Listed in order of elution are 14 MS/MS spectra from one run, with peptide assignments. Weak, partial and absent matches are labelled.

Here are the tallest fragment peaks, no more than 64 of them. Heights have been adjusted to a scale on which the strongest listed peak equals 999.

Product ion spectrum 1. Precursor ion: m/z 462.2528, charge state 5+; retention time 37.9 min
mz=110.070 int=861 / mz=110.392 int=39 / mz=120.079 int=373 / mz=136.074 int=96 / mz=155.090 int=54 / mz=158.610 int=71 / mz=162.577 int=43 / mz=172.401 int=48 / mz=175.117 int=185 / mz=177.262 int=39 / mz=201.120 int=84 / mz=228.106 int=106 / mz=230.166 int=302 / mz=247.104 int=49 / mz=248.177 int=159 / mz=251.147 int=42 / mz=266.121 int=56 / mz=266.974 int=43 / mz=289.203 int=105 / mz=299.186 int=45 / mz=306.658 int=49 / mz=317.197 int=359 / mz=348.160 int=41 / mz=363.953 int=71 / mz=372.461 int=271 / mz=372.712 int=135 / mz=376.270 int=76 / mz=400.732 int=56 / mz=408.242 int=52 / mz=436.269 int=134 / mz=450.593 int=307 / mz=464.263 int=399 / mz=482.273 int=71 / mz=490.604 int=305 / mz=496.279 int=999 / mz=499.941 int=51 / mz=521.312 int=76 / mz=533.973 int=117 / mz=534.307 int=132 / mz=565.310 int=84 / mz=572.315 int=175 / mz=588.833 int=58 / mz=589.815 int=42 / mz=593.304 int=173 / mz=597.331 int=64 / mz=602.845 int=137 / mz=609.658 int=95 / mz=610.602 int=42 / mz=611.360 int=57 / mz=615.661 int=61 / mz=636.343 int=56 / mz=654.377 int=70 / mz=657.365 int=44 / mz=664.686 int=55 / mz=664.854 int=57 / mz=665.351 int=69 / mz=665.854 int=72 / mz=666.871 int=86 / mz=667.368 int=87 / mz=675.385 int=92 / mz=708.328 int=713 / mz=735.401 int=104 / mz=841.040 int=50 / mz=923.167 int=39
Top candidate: (tmt)-SFEDIHQYREQIK(tmt)R
Confidence: 90%
PTMs: a TMT 6/10/11-plex tag on the N-terminus and a TMT 6/10/11-plex tag on K13
Explained intensity: 69%
Fragment ions: y9^3+ 496.28, immonium H 110.07, b4 708.33, b2 464.26, immonium F 120.08, b1 317.20, y8^3+ 450.59, whole tag 230.17, y1 175.12, y11^3+ 572.32, b3 593.30, y7-NH3^2+ 602.85, a2 436.27, y10^3+ 13C 534.31, y10^3+ 533.97, a1 289.20, y9-NH3^2+ 735.40, immonium Y 136.07, y8^2+ 675.39, y8-NH3^2+ 13C 667.37, y8-NH3^2+ 666.87, a3 565.31, y6-NH3^2+ 521.31, y7^2+ 611.36, internal HQ 266.12, internal IH 251.15

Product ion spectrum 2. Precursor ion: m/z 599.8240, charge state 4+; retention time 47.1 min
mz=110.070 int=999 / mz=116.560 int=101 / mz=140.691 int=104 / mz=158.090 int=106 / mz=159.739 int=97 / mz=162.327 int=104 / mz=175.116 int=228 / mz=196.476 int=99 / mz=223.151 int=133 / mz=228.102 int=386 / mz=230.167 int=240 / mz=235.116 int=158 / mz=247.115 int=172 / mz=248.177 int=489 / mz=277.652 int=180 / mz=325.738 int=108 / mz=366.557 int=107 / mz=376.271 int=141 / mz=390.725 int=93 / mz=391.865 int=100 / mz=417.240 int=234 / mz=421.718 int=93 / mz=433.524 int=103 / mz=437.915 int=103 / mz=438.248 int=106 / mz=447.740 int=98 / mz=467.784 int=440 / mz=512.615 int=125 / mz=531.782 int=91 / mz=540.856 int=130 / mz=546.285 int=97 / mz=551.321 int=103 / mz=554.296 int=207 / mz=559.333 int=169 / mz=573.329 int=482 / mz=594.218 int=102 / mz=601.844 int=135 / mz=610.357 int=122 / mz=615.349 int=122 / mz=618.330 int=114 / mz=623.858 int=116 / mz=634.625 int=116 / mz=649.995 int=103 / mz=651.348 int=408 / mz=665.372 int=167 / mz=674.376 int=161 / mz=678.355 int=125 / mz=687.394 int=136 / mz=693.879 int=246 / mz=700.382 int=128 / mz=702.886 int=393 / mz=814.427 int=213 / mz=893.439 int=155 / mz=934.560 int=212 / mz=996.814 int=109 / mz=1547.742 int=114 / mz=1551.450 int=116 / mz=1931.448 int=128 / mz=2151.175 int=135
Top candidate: no confident match

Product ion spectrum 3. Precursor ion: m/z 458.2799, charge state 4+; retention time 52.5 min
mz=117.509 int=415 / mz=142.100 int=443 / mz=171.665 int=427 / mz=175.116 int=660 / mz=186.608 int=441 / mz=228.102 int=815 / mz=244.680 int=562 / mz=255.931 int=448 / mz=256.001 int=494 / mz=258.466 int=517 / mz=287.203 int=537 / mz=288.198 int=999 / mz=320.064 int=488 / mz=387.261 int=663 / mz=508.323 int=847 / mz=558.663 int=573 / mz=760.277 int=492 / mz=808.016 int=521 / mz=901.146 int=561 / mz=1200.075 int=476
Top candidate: (tmt)-SK(tmt)VLELERELR
Confidence: 55%
Fragment ions: y2 288.20, b5^2+ 508.32, b3^2+ 387.26, y1 175.12

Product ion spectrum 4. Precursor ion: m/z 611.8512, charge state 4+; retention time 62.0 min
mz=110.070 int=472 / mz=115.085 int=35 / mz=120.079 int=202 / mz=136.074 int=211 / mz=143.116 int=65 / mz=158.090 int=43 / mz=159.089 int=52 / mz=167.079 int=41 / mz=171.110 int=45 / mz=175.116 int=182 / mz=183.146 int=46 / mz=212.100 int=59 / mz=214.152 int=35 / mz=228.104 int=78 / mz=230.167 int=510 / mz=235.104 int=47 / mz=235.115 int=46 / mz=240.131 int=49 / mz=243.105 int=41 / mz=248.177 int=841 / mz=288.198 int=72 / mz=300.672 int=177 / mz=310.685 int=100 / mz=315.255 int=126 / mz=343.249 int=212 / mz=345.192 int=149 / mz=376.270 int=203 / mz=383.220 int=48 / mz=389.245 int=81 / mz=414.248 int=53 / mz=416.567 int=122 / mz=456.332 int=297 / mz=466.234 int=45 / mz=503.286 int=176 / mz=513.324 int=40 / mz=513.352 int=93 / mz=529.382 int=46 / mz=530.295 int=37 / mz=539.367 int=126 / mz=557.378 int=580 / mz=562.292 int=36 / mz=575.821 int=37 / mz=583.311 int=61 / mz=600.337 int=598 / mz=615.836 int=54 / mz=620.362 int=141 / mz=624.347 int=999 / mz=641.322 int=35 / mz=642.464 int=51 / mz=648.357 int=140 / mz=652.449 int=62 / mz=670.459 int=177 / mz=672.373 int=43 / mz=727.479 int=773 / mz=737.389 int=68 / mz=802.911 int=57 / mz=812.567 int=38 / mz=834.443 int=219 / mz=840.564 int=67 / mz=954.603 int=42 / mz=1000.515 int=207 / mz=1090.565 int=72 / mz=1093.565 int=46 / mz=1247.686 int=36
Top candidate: unassigned

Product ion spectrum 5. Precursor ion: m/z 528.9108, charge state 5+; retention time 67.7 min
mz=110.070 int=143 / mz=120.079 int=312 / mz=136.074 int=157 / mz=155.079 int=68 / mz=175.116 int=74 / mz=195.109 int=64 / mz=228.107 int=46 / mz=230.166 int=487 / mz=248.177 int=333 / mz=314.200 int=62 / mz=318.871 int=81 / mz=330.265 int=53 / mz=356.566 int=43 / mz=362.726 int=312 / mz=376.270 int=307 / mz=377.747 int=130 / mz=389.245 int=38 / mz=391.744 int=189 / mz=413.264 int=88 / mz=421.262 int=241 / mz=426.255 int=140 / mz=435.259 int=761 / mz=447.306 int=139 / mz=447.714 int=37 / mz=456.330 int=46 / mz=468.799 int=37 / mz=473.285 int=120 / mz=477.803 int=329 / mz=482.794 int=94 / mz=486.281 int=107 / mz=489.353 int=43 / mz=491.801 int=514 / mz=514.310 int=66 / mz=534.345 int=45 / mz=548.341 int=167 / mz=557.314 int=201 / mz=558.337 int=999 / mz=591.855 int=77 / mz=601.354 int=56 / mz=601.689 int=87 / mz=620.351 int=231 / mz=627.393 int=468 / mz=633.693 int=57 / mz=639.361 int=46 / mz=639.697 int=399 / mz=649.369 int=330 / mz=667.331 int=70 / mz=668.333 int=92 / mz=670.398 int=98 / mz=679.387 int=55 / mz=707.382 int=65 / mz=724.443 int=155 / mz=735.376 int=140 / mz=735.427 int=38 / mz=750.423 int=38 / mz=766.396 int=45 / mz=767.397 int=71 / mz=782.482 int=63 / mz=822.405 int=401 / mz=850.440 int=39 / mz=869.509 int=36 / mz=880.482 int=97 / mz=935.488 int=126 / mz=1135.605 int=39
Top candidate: unassigned

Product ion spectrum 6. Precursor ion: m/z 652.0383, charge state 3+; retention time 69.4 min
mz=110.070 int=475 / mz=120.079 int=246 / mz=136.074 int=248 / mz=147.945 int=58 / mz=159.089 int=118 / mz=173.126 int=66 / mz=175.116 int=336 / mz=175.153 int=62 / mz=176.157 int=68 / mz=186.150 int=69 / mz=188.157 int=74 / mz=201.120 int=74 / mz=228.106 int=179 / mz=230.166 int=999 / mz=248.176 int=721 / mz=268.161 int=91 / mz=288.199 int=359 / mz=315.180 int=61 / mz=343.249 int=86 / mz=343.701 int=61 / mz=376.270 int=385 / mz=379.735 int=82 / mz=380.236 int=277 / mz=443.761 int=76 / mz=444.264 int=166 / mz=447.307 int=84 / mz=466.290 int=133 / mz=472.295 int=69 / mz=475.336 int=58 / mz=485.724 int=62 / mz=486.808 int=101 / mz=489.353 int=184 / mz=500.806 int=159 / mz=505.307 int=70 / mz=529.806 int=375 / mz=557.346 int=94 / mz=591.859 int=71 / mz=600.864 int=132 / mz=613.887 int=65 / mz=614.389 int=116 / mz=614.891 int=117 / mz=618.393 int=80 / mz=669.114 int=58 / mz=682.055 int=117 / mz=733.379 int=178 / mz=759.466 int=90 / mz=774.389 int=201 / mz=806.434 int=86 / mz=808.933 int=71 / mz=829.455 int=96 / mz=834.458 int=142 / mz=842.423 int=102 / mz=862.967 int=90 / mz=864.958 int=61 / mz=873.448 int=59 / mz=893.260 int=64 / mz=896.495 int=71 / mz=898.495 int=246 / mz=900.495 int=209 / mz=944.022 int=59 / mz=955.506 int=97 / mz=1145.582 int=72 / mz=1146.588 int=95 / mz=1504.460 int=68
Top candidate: (tmt)-LGAK(tmt)DDFMEIK(tmt)
Confidence: 85%
PTMs: a TMT 6/10/11-plex tag on the N-terminus, a TMT 6/10/11-plex tag on K4 and a TMT 6/10/11-plex tag on K11
Explained intensity: 28%
Fragment ions: whole tag 230.17, y1 376.27, b6^2+ 529.81, immonium F 120.08, y2 489.35, b9^2+ 733.38, y10^2+ 806.43, b1 343.25, y3 618.39, y5 896.50, b5^2+ 472.30

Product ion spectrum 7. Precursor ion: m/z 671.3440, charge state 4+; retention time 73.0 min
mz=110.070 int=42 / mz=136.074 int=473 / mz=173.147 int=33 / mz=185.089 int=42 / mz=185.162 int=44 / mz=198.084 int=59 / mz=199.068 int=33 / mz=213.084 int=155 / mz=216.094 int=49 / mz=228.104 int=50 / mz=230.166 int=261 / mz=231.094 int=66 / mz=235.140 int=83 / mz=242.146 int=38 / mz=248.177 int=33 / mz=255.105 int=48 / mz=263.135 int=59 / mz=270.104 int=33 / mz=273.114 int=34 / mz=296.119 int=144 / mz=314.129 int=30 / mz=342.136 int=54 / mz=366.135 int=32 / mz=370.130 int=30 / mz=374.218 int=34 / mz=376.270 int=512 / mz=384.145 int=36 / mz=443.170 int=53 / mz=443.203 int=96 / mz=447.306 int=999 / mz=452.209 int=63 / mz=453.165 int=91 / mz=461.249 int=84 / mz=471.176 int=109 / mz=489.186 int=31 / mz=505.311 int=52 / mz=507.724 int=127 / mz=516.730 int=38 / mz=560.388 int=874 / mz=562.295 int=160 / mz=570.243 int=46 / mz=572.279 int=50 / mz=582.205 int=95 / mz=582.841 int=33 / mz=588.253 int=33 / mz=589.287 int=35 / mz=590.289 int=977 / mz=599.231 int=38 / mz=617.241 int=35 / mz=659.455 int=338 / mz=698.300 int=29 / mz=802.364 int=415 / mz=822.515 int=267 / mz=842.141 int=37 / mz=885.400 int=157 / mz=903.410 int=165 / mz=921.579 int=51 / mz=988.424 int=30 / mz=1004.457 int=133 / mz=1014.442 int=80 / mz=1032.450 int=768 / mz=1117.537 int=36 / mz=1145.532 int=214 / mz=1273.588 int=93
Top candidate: unknown

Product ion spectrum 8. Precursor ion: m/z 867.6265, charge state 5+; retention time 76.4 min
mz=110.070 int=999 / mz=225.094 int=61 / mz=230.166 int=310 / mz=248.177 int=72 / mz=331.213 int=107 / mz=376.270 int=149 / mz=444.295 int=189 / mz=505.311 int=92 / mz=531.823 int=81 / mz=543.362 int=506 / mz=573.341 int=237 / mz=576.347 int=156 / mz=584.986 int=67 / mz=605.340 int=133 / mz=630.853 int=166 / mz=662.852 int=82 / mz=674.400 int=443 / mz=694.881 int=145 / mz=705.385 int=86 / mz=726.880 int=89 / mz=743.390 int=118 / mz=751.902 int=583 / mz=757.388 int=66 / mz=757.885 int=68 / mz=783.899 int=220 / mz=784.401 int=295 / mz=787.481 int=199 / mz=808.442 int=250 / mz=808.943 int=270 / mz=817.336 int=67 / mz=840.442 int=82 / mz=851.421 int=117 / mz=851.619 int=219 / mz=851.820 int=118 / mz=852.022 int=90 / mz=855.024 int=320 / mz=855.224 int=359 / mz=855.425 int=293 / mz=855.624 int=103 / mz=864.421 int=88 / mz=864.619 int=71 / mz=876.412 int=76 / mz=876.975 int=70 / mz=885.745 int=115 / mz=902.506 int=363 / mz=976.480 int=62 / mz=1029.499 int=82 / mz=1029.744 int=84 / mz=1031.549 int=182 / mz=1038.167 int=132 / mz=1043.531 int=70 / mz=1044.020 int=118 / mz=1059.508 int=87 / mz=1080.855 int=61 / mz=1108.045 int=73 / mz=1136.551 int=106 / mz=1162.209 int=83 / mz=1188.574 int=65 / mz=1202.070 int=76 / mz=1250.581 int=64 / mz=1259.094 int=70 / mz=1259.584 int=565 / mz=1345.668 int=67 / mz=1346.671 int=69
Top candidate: no peptide assigned

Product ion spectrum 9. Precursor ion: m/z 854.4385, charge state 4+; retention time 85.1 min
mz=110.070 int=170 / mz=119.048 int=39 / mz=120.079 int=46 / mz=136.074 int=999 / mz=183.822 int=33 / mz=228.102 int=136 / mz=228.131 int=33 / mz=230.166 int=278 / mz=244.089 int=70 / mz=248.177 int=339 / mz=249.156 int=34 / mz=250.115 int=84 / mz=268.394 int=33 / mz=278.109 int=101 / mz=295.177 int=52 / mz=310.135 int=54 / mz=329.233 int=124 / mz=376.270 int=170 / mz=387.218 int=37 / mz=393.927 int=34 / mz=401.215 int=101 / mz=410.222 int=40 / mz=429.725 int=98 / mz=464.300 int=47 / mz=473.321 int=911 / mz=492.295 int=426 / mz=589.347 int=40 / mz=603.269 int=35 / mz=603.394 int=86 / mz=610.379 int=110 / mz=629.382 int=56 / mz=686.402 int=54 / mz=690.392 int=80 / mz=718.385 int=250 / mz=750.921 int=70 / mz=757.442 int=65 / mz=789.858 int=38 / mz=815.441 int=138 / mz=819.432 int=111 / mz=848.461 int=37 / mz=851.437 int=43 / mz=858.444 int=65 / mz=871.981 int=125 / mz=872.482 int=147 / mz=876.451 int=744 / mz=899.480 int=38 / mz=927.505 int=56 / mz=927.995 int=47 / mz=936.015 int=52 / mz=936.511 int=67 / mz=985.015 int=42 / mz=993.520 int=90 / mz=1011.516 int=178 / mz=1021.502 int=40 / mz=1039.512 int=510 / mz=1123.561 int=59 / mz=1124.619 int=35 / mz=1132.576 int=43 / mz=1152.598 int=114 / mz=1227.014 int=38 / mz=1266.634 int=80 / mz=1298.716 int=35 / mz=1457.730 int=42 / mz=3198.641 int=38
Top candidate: no reliable match

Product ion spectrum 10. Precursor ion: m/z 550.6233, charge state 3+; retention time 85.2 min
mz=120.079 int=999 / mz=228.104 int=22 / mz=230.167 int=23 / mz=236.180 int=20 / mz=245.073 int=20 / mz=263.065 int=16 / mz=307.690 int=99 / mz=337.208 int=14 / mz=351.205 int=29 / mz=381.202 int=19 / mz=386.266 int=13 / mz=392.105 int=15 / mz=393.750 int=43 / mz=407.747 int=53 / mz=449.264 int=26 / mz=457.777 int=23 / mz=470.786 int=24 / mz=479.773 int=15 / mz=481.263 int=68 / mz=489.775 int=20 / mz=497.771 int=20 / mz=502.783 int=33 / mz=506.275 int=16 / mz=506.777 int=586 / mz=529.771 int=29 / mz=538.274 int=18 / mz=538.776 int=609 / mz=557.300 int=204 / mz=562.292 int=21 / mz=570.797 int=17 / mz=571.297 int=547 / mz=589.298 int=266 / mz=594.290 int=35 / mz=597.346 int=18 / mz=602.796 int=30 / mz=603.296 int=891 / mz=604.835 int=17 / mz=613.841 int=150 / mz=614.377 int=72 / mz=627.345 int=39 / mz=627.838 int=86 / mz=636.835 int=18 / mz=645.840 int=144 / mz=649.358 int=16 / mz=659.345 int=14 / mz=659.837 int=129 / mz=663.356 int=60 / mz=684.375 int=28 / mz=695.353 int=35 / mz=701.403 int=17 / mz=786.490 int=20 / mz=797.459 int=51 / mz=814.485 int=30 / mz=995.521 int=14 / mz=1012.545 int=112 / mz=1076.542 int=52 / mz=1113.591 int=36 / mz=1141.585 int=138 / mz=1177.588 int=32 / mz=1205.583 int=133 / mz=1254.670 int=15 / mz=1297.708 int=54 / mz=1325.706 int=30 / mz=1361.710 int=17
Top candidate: unassigned

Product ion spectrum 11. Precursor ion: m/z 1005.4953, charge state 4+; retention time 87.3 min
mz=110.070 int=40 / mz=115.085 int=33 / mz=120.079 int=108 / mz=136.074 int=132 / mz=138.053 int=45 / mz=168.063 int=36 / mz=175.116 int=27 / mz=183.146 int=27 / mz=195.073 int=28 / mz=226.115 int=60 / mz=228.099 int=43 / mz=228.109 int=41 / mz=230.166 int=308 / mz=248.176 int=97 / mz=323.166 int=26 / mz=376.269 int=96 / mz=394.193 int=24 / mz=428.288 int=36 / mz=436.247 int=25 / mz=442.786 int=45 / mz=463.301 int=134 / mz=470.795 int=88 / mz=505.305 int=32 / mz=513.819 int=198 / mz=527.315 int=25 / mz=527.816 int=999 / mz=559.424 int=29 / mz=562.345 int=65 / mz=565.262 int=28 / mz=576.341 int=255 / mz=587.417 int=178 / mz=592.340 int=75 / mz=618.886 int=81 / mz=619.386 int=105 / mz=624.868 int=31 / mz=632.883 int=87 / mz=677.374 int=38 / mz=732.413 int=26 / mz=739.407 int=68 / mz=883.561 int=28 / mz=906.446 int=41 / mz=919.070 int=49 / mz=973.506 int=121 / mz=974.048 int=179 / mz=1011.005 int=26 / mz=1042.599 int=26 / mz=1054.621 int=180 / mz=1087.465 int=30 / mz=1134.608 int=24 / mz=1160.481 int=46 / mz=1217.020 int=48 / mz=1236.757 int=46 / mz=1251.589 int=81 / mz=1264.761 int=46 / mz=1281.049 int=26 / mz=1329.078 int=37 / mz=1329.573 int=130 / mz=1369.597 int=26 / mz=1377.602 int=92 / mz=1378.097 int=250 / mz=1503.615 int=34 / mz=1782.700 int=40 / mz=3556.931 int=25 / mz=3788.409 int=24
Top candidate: no confident match

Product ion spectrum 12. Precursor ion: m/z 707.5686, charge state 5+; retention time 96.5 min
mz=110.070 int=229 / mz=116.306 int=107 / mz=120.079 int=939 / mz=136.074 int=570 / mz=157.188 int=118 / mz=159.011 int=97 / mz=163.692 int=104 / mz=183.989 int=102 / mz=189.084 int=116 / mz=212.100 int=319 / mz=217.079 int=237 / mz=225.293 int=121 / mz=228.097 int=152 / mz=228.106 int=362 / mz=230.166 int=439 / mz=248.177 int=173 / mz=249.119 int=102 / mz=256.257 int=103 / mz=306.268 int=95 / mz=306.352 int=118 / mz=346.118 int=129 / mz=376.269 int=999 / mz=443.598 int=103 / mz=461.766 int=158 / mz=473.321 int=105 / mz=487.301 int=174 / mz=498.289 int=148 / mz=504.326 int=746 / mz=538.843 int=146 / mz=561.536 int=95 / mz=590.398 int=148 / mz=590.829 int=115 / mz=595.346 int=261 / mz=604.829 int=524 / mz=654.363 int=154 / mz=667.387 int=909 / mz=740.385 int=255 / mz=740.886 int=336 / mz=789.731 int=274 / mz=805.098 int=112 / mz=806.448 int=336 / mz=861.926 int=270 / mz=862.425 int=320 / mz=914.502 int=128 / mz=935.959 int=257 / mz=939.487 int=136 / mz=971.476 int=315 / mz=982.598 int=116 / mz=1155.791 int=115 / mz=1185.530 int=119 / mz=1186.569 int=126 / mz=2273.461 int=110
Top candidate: none found

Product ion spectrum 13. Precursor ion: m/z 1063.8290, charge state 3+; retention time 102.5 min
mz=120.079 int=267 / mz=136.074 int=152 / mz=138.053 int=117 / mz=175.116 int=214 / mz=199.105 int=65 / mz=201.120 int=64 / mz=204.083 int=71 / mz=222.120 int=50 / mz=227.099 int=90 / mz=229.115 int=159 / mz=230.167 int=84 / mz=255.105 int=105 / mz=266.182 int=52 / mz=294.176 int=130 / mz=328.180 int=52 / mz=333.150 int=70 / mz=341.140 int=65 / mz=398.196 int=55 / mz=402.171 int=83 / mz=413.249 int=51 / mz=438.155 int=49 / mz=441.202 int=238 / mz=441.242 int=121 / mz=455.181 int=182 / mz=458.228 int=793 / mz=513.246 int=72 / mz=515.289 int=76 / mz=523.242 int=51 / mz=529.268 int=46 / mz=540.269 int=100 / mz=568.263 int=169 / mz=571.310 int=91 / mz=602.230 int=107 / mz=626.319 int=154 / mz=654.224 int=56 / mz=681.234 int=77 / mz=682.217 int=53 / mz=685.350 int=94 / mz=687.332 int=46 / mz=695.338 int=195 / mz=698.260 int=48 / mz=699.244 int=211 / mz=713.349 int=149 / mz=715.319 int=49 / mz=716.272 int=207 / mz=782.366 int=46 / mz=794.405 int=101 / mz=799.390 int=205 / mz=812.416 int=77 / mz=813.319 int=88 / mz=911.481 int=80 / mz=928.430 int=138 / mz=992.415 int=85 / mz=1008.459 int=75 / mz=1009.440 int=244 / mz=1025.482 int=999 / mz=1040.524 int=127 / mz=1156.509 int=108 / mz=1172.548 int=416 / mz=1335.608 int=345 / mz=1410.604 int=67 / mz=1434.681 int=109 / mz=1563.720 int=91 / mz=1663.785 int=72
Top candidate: no peptide assigned

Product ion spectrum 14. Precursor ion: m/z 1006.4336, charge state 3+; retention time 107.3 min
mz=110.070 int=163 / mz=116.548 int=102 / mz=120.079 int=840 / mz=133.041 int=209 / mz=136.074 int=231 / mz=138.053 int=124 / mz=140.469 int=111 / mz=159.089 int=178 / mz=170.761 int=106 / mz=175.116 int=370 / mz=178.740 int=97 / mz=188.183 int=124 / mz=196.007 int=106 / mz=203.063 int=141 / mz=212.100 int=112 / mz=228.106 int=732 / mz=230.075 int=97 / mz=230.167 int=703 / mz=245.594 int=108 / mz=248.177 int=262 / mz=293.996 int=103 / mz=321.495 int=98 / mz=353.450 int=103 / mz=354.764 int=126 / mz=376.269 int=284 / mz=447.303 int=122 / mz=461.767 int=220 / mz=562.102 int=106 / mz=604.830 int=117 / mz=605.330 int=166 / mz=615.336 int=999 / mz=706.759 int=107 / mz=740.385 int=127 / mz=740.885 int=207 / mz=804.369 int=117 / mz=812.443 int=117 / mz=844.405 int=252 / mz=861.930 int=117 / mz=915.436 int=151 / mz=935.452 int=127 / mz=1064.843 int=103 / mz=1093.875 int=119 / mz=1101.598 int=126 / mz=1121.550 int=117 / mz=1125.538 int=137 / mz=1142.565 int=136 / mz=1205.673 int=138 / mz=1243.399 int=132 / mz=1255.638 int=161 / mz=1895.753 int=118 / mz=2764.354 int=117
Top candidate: no reliable match

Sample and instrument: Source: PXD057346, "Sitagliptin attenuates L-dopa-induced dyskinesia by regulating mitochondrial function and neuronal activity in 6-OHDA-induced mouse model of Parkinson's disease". The sample originates from Mus musculus. The study tests whether sitagliptin, an antidiabetic drug, reduces L-dopa-induced dyskinesia in a mouse model of Parkinson's disease made by unilateral 6-OHDA lesion. Lesioned mice received L-dopa with vehicle or with sitagliptin for 11 days, and striatal proteomes were compared by TMT 11-plex labelling with high-pH fractionation. Recorded for this sample: run type: fraction series; material: striatum; mixed conditions: vehicle + L-dopa and sitagliptin + L-dopa; fraction: fraction 07. The sample was digested using trypsin. Peptides were fragmented with HCD and the spectra were recorded on Orbitrap Exploris 240.